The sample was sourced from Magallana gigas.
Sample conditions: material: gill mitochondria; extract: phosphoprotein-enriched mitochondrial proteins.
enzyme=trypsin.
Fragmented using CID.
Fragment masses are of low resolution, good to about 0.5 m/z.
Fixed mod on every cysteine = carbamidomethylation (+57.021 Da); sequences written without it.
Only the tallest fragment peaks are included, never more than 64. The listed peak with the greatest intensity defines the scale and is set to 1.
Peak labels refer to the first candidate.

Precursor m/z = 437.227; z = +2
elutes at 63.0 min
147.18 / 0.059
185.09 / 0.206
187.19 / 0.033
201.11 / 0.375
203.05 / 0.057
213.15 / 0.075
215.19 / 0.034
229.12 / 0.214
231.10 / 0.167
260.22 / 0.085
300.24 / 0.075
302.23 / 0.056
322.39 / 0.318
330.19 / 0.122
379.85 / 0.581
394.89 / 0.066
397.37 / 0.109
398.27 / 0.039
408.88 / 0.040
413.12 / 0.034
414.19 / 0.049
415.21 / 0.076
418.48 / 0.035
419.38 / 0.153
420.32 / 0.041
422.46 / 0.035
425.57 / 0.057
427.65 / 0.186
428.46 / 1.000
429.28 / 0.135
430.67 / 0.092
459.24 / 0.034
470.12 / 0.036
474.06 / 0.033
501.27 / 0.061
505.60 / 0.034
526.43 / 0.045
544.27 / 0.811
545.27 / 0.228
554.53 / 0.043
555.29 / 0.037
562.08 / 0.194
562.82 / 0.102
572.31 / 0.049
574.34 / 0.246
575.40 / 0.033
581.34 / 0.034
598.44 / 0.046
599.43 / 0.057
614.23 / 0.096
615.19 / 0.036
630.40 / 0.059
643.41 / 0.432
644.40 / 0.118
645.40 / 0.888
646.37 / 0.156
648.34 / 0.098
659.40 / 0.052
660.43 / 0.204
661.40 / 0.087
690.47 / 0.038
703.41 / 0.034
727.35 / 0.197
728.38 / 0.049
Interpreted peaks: 428.46 [precursor-18(2+)]; 544.27 [y4]; 379.85 [y6(2+)]; 643.41 [y5]; 322.39 [y5(2+)]; 545.27 [y4 M+1]; 727.35 [b6]; 231.10 [b2]; 330.19 [b3]; 644.40 [y5 M+1]; 397.37 [y3]; 614.23 [b5]; 260.22 [y2]; 213.15 [b2-18]; 147.18 [y1]; 203.05 [a2]; 302.23 [a3]; 728.38 [b6 M+1]; 398.27 [y3 M+1]; 615.19 [b5 M+1]; 459.24 [b4-18]
Candidates:
  DDVFHLK	0.99
Mods: none
Theoretical neutral mass: 872.4392 Da
Intensity explained: 50%
Bonds covered: 6 of 6
Measured neutral mass: 872.439 Da
Order taken from the database: none